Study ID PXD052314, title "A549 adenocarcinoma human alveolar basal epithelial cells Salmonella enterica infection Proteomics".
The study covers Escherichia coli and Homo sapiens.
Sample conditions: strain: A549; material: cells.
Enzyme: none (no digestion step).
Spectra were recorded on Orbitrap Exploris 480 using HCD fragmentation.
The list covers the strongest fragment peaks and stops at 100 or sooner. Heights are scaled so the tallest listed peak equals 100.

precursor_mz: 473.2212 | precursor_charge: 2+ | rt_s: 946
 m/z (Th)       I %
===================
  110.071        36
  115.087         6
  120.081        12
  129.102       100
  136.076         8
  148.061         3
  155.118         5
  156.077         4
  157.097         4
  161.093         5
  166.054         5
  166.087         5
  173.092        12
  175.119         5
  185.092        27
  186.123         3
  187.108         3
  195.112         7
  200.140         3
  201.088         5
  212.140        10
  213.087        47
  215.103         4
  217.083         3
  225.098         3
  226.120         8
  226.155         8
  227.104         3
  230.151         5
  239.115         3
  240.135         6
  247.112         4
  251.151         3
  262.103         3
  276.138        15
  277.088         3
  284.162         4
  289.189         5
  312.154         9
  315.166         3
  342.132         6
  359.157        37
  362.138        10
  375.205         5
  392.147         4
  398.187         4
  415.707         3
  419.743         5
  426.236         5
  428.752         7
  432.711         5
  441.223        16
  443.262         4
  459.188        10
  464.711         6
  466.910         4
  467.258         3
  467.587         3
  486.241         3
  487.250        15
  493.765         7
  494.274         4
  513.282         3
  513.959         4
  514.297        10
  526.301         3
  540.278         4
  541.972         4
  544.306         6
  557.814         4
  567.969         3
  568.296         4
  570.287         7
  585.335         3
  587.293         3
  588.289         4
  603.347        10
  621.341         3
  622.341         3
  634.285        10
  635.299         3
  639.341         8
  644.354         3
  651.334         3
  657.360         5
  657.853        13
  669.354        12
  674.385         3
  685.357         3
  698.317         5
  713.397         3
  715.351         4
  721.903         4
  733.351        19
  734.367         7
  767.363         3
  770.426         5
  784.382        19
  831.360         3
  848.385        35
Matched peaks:
- b2, 213.09
- y3, 359.16
- y7, 848.39
- a2, 185.09
- y7-CH4SO, 784.38
- y6, 733.35
- p-CH4SO++, 441.22
- y4, 487.25
- y6-CH4SO, 669.35
- b4, 459.19
- y5, 634.29
- internal DVM(ox), 362.14
- b3, 312.15
- y5-CH4SO, 570.29
- p-NH3++, 464.71
- y3-NH3, 342.13
- internal VM(ox)K, 375.21
- a3, 284.16
- b7-NH3++, 398.19
- y6-H2O, 715.35
- b5, 587.29
- y7-NH3, 831.36
- y2, 262.10
Proposed sequence: PDVM(ox)KPQD, probability 99%
Formula: C39H64N10O15S
Bond coverage: 6 of 7
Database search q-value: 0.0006
Protein match: Elongin-B (ELOB, Q15370)
Position in protein: 100-107
Species: Homo sapiens
Residues whose order the peaks leave open: Q7-D8